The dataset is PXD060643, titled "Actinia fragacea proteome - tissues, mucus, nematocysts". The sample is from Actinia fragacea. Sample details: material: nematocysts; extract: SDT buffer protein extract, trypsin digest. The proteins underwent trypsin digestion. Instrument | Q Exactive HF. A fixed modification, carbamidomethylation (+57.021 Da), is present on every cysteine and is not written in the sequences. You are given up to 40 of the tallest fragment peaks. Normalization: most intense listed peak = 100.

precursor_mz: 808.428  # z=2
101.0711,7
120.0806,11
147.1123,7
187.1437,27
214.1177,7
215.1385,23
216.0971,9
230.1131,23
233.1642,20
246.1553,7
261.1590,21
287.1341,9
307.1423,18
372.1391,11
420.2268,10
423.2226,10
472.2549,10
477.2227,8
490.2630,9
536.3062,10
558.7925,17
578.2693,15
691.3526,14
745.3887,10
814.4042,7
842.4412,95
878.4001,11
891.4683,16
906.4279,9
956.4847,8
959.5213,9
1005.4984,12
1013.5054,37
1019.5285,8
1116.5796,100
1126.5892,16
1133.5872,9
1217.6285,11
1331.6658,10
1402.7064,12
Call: LFTQIGNPPEVICK - 99%
Modifications: only the fixed ones
Molecular formula: C73H118N18O21S
Theoretical neutral mass: 1614.8440 Da
From protein: Uncharacterized protein LOC116289179 (LOC116289179, A0A6P8H6A1)
Position in protein: 97-110
Precursor neutral mass: 1614.841 Da
Assignments:
101.0711,7 [immonium Q]
120.0806,11 [immonium F]
147.1123,7 [y1+]
187.1437,27 [?]
214.1177,7 [?]
215.1385,23 [?]
216.0971,9 [?]
230.1131,23 [?]
233.1642,20 [a2+]
246.1553,7 [?]
261.1590,21 [b2+]
287.1341,9 [?]
307.1423,18 [y2+]
372.1391,11 [?]
420.2268,10 [y3+]
423.2226,10 [PPEV internal]
472.2549,10 [b4-H2O+]
477.2227,8 [?]
490.2630,9 [b4+]
536.3062,10 [PPEVI internal]
558.7925,17 [?]
578.2693,15 [?]
691.3526,14 [?]
745.3887,10 [y6+]
814.4042,7 [?]
842.4412,95 [y7+]
878.4001,11 [?]
891.4683,16 [?]
906.4279,9 [?]
956.4847,8 [y8+]
959.5213,9 [?]
1005.4984,12 [?]
1013.5054,37 [y9+]
1019.5285,8 [?]
1116.5796,100 [?]
1126.5892,16 [y10+]
1133.5872,9 [?]
1217.6285,11 [?]
1331.6658,10 [?]
1402.7064,12 [?]